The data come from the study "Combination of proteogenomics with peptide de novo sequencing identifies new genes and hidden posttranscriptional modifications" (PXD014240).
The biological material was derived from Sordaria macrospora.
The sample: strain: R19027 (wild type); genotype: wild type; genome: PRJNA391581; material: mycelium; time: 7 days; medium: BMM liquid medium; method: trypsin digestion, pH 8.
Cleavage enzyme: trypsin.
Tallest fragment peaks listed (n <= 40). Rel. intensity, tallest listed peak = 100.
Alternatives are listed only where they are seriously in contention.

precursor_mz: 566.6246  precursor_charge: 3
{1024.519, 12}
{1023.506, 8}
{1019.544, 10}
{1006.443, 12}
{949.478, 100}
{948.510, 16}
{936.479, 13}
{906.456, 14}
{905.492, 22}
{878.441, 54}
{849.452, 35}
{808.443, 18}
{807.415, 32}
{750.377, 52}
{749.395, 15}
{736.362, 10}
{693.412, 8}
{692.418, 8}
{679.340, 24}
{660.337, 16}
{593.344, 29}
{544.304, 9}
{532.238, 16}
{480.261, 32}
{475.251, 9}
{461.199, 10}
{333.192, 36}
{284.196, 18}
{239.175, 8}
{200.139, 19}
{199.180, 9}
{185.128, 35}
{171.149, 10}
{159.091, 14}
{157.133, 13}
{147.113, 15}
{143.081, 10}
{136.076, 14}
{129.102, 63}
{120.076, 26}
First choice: LKSTNMSEDVLFWK [99%]
Precursor error: +1.5 ppm | Matched intensity: 27% | Measured neutral mass: 1696.852 Da | Residues the ladder does not order: L1-N5, E8-D9
Annotation: 147.11 is y1; 333.19 is y2; 480.26 is y3; 593.34 is y4; 692.42 is y5; 936.48 is y7; 1023.51 is y8; 544.30 is b5; 1006.44 is b9; 129.10 is y1-H2O; 159.09 is imm(W)